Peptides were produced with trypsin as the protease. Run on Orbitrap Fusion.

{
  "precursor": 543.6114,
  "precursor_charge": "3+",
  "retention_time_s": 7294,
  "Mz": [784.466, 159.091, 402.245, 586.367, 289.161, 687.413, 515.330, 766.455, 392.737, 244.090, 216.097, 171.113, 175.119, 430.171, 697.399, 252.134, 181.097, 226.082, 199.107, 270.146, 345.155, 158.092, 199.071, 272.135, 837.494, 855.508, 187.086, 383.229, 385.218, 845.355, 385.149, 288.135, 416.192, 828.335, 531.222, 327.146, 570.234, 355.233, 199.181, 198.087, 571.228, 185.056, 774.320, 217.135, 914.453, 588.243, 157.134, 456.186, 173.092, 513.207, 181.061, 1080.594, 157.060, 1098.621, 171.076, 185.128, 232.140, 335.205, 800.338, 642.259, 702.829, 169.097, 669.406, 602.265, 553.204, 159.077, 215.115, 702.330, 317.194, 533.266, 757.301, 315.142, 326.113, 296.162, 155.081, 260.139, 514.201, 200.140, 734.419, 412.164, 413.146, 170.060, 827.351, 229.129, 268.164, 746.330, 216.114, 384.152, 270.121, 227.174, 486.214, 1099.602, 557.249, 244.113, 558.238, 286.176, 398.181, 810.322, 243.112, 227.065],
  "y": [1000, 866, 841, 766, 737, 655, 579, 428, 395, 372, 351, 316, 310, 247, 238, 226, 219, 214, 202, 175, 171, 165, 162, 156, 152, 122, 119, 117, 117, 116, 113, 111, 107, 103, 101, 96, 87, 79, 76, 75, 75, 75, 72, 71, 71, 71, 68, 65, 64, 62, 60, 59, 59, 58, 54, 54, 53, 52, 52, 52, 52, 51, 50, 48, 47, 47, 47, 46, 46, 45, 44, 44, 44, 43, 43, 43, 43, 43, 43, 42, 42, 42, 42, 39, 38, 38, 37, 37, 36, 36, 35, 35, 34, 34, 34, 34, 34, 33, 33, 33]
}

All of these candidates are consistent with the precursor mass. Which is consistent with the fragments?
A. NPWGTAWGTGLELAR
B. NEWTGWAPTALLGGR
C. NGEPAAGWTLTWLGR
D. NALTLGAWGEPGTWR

Option B. Matched b and y fragment ions: 2 for A, 16 for B, 2 for C and 2 for D.

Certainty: 99%
Ions assigned: {"TA-H2O internal": 155.081, "AL-CO internal": 157.134, "y1-NH3": 158.092, "TG internal": 159.077, "Imm-W": 159.091, "AP internal": 169.097, "LG internal": 171.113, "TA internal": 173.092, "y1": 175.119, "PT-H2O internal": 181.097, "AL internal": 185.128, "PT internal": 199.107, "LL-CO internal": 199.181, "y2-NH3": 215.115, "a2": 216.097, "b2-H2O": 226.082, "b2-NH3": 227.065, "LL internal": 227.174, "y2": 232.140, "b2": 244.090, "APT-H2O internal": 252.134, "WT-CO internal": 260.139, "TAL-H2O internal": 268.164, "WT-H2O internal": 270.121, "APT internal": 270.146, "y3-NH3": 272.135, "TAL internal": 286.176, "WT internal": 288.135, "y3": 289.161, "WTG-H2O internal": 327.146, "y7-H2O++": 335.205, "WTG internal": 345.155, "ALLG internal": 355.233, "PTAL internal": 383.229, "y4-NH3": 385.218, "y8++": 392.737, "y4": 402.245, "b3-H2O": 412.164, "b3-NH3": 413.146, "TGWA internal": 416.192, "b3": 430.171, "b4-H2O": 513.207, "y5": 515.330, "b4": 531.222, "b5-H2O": 570.234, "y6": 586.367, "b5": 588.243, "y7-H2O": 669.406, "y7": 687.413, "y8-H2O": 766.455, "b6": 774.320, "y8": 784.466, "b7-H2O": 827.351, "b7-NH3": 828.335, "y9-H2O": 837.494, "b7": 845.355, "y9": 855.508, "y11-H2O": 1080.594}